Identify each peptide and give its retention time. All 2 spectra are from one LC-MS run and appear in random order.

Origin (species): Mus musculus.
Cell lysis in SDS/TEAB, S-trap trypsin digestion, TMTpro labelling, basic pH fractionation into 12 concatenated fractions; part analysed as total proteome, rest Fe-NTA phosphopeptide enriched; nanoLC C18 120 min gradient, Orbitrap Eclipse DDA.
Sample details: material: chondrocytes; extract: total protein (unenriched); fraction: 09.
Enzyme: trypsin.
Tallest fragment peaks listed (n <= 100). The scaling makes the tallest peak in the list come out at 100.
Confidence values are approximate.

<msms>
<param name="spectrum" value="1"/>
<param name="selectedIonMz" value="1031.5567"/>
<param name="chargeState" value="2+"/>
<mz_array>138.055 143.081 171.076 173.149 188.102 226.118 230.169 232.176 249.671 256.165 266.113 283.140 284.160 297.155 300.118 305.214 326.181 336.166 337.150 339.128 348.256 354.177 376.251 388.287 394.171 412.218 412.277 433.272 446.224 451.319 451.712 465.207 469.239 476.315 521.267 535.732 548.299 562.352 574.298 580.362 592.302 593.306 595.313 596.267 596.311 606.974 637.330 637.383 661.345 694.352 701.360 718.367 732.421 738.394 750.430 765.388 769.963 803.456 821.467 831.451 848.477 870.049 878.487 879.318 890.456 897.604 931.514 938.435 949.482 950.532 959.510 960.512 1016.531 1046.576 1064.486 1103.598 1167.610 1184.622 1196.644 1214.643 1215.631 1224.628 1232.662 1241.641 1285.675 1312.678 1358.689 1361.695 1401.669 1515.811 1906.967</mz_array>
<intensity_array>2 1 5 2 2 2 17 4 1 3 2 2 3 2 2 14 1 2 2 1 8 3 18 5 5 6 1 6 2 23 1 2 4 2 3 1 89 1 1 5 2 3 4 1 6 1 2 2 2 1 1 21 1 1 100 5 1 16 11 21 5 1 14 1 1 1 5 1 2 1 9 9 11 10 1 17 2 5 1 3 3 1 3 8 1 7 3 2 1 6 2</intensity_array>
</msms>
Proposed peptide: (tmtpro)-AGDP(ox)GLQGPAGAP(ox)GEK(tmtpro) (confidence 0.90)
Ion assignments: 143.081 int. P(ox)G-CO | 171.076 int. P(ox)G | 226.118 int. GPA | 283.140 int. QGP | 284.160 int. P(ox)GL | 297.155 int. PAGA | 300.118 int. P(ox)GE | 305.214 tag ion | 348.256 a1 | 354.177 int. QGPA | 376.251 b1 | 412.218 int. P(ox)GLQ | 433.272 b2 | 451.319 y1 | 469.239 int. P(ox)GLQG | 548.299 b3 | 562.352 y2-H2O | 580.362 y2 | 637.383 y3 | 661.345 b4 | 718.367 b5 | 732.421 y4-H2O | 750.430 y4 | 803.456 y5-H2O | 821.467 y5 | 831.451 b6 | 878.487 y6 | 931.514 y7-H2O | 959.510 b7 | 960.512 b7 M+1 | 1016.531 b8 | 1046.576 y8 | 1103.598 y9 | 1184.622 b10 | 1241.641 b11 | 1312.678 b12
RT: 52.8 min

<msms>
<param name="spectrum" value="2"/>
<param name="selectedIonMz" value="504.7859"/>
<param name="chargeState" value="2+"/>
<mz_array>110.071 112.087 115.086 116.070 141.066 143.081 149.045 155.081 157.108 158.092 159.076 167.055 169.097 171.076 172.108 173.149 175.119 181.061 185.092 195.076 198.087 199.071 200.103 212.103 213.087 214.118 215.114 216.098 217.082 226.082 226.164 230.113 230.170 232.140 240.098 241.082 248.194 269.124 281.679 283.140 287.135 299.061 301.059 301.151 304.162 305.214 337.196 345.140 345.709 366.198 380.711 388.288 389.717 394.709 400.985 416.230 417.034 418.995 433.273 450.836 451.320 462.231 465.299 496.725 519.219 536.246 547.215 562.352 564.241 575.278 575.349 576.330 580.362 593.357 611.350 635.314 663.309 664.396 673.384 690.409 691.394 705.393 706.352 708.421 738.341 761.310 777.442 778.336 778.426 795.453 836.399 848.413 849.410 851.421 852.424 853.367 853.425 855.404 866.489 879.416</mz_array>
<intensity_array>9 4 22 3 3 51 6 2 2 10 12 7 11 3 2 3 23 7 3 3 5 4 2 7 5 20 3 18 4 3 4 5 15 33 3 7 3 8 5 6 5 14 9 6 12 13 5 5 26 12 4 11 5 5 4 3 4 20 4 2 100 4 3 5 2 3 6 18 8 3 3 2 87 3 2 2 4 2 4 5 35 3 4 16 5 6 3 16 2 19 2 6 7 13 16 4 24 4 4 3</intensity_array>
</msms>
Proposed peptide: AAASQEK(tmtpro) (confidence 0.98)
Ion assignments: 115.086 a2 | 141.066 int. AS-H2O | 143.081 b2 | 159.076 int. AS | 198.087 int. SQ-H2O | 212.103 int. AAS-H2O | 214.118 b3 | 216.098 int. SQ | 230.113 int. AAS | 269.124 int. ASQ-H2O | 283.140 b4-H2O | 287.135 int. ASQ | 301.151 b4 | 305.214 tag ion | 345.140 int. SQE | 389.717 y4-NH3++ | 451.320 y1 | 562.352 y2-H2O | 580.362 y2 | 690.409 y3-H2O | 691.394 y3-NH3 | 708.421 y3 | 777.442 y4-H2O | 778.426 y4-NH3 | 795.453 y4 | 866.489 y5
RT: 16.9 min